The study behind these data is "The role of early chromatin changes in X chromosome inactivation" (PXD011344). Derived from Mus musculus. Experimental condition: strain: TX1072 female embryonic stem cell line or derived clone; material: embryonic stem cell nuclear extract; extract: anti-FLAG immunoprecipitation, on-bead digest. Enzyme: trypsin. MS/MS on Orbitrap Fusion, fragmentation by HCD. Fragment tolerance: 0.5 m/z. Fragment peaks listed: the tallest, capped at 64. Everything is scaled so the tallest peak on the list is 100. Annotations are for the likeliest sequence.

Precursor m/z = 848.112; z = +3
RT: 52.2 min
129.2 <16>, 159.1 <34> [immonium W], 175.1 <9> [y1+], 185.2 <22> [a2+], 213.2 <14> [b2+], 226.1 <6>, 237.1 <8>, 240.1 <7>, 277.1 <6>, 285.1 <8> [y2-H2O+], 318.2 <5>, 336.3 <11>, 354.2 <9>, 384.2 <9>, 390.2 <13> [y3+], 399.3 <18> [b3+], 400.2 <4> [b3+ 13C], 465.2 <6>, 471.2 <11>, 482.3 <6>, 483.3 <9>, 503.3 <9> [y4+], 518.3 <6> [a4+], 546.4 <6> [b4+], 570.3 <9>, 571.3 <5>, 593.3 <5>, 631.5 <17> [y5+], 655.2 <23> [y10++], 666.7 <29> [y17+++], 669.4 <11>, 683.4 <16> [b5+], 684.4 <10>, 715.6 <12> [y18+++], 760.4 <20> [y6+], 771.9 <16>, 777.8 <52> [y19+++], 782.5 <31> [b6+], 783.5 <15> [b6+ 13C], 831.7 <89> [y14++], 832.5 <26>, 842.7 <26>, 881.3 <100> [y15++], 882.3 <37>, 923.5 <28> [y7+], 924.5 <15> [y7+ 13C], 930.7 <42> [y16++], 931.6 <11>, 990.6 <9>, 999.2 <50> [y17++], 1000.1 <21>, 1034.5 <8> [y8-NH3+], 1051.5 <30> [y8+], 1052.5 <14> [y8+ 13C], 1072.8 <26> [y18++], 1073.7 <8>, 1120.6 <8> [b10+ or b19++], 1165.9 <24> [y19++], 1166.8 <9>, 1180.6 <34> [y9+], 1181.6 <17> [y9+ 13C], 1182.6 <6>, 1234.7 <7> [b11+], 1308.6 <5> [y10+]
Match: VIWFHVVPAANKEQYEQLSQR (99%)
PTMs: none
Molecular formula: C117H176N32O32
Calculated mass: 2541.3128 Da
Bond coverage: 15 of 20
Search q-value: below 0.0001
From protein: Partitioning defective 3 homolog (Pard3, Q99NH2)
Position in protein: 352-372